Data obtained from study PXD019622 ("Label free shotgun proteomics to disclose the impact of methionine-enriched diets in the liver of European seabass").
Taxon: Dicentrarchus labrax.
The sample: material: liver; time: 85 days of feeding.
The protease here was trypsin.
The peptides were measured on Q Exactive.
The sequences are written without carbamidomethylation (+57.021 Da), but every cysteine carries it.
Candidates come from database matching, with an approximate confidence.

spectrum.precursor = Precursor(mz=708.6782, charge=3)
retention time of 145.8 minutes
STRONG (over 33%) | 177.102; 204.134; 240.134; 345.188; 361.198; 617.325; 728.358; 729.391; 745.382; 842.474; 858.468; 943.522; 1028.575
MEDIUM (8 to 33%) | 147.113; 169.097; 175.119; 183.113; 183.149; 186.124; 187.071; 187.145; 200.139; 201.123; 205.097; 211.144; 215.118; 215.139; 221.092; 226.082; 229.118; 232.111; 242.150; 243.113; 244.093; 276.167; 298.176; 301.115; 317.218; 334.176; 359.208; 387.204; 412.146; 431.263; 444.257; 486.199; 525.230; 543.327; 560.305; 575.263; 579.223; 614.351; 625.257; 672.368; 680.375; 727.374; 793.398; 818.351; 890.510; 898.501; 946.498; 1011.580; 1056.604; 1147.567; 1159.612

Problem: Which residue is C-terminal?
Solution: Lysine, i.e. K.

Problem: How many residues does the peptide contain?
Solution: Peptide length = 20 residues.

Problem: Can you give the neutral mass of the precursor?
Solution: 2123.013 Da, calculated as (m/z − 1.00728) × 3.

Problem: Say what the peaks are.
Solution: y1 +K at 147.113, y2 +G at 204.134, y3 +I at 317.218, y4 +N at 431.263, y5 +E at 560.305, y6 +G at 617.325, y7 +Q at 745.382, y8 +L at 858.468, y10 +GI at 1028.575, y11 +M at 1159.612, b2 +GF at 205.097, b5 +ENM at 579.223, b8 +PAA at 818.351, y2-H2O at 186.124, y7-H2O at 727.374, y7-NH3 at 728.358, a2 at 177.102, PAA internal at 240.134, GEN internal at 301.115, PAAF internal at 387.204, PAAFMG internal at 575.263

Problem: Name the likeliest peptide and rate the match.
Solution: GFENMPAAFMGILQGENIGK
Match confidence: 99%
Competing matches: none close

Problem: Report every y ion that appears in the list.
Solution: y1, y2, y3, y4, y5, y6, y7, y8, y10 and y11.

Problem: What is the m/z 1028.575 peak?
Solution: Assignment for m/z 1028.575: y10, i.e. the last 10 residues (GILQGENIGK), charge 1+.

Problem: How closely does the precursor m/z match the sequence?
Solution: Theory gives m/z 708.6799; the error is then -2.5 ppm.

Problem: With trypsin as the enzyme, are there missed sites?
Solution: None were missed.